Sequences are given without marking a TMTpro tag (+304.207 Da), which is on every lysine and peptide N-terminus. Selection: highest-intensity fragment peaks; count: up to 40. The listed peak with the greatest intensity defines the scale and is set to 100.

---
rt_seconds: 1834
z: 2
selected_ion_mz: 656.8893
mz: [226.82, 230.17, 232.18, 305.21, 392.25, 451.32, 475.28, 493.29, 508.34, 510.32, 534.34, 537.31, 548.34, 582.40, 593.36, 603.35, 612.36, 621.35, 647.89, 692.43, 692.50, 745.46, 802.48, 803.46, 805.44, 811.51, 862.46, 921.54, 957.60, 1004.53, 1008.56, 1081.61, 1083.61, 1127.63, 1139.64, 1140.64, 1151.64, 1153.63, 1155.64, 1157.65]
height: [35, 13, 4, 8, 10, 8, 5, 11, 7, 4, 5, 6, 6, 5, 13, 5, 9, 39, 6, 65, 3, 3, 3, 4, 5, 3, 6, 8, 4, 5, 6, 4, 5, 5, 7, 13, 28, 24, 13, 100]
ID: STQPSGK, probability 0.99
Modified residues: only the fixed ones; Share of listed intensity explained: 40%; Bond coverage: 5 of 6; Precursor neutral mass: 1311.764 Da; Order not shown by the fragments: P4-S5
Peak identities: 305.21 (intact tag), 392.25 (b1), 451.32 (y1), 475.28 (b2-H2O), 493.29 (b2), 508.34 (y2), 593.36 (a3), 603.35 (b3-H2O), 621.35 (b3), 647.89 (precursor-H2O(2+)), 692.43 (y4), 802.48 (y5-H2O), 803.46 (y5-NH3), 805.44 (b5), 862.46 (b6), 921.54 (y6)

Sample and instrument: Proteins were cut into peptides with trypsin. The data come from Orbitrap Fusion Lumos.